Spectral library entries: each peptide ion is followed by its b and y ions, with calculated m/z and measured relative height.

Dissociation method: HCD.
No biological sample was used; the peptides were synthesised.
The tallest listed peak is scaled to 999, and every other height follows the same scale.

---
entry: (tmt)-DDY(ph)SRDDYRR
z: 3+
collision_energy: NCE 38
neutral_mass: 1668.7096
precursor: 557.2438
productMz: [175.119, 247.645, 305.159, 345.197, 362.672, 460.224, 473.697, 494.283, 531.211, 588.724, 605.754, 609.310, 663.267, 670.256, 703.254, 724.337, 748.306, 790.286, 1176.441]
height: [999, 150, 80, 180, 60, 500, 150, 250, 629, 799, 100, 120, 60, 70, 90, 20, 180, 40, 20]
label: ["y1", "y3(2+)", "y4(2+)", "b1", "y5(2+)", "b2", "b5(2+)", "y3", "b6(2+)", "b7(2+)", "y8(2+)", "y4", "y9(2+)", "b8(2+)", "b3", "y5", "b9(2+)", "b4", "b7"]

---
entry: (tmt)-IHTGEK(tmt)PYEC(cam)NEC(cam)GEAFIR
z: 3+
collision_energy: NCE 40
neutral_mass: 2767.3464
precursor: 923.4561
productMz: [175.119, 288.203, 343.254, 435.271, 480.313, 506.309, 562.845, 581.361, 638.382, 692.373, 767.425, 837.440, 852.403, 894.461, 981.446, 1094.504, 1095.489, 1145.027, 1213.557, 1255.519, 1384.562, 1644.678]
height: [719, 110, 999, 70, 430, 450, 240, 110, 150, 160, 210, 90, 220, 120, 120, 100, 150, 120, 110, 240, 110, 260]
label: ["y1", "y2", "b1", "y3", "b2", "y4", "b6(2+)", "b3", "b4", "y6", "b5", "b10(2+)", "y7", "b11(2+)", "y8", "y16(2+)", "y9", "y17(2+)", "y18(2+)", "y10", "y11", "y13"]

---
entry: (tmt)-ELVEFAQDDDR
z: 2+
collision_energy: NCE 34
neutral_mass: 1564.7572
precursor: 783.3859
productMz: [175.119, 290.146, 359.213, 405.173, 472.297, 520.200, 571.365, 648.258, 700.408, 719.295, 847.476, 866.364, 918.513, 995.406, 1046.572, 1094.475, 1161.599, 1207.559, 1276.626, 1391.653]
height: [549, 999, 430, 370, 350, 50, 270, 70, 480, 60, 280, 160, 190, 170, 60, 150, 150, 190, 230, 150]
label: ["y1", "y2", "b1", "y3", "b2", "y4", "b3", "y5", "b4", "y6", "b5", "y7", "b6", "y8", "b7", "y9", "b8", "y10", "b9", "b10"]

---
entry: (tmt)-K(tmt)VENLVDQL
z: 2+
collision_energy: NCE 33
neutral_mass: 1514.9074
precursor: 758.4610
productMz: [260.160, 375.187, 465.295, 521.837, 571.371, 587.428, 628.884, 686.497, 692.914, 815.539, 929.582, 1042.666, 1141.734, 1256.761]
height: [30, 30, 160, 390, 390, 40, 999, 20, 330, 30, 40, 50, 50, 50]
label: ["y2", "y3", "b4(2+)", "b5(2+)", "b6(2+)", "b1", "b7(2+)", "b2", "b8(2+)", "b3", "b4", "b5", "b6", "b7"]

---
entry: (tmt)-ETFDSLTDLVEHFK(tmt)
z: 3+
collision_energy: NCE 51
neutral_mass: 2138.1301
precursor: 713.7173
productMz: [330.705, 359.213, 376.276, 460.260, 523.344, 607.329, 609.340, 660.403, 722.356, 809.388, 922.472, 1023.520, 1138.547]
height: [60, 410, 779, 430, 659, 200, 40, 110, 999, 460, 60, 30, 80]
label: ["y3(2+)", "b1", "y1", "b2", "y2", "b3", "y8(2+)", "y3", "b4", "b5", "b6", "b7", "b8"]

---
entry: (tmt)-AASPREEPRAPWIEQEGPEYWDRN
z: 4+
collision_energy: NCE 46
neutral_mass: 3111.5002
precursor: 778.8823
productMz: [133.061, 145.085, 289.162, 301.207, 356.719, 372.244, 404.189, 408.561, 421.240, 459.276, 464.591, 485.761, 526.618, 534.288, 564.312, 607.327, 612.338, 650.013, 693.027, 696.383, 712.034, 753.331, 768.342, 787.399, 789.423, 841.473, 845.965, 882.374, 910.486, 970.516, 974.516, 979.427, 1036.448, 1067.568, 1165.491, 1422.592]
height: [80, 30, 999, 450, 260, 599, 180, 210, 180, 909, 50, 769, 160, 90, 70, 230, 110, 100, 60, 80, 120, 350, 30, 90, 80, 40, 30, 120, 120, 80, 30, 100, 230, 60, 60, 30]
label: ["y1", "y2(2+)", "y2", "b1", "b5(2+)", "b2", "y3", "b9(3+)", "b6(2+)", "b3", "b11(3+)", "b7(2+)", "b12(3+)", "b8(2+)", "b13(3+)", "b14(3+)", "b9(2+)", "b15(3+)", "b16(3+)", "b11(2+)", "b17(3+)", "y5", "y12(2+)", "b19(3+)", "b12(2+)", "b6", "b13(2+)", "y6", "b14(2+)", "b7", "b15(2+)", "y7", "y8", "b8", "y9", "y11"]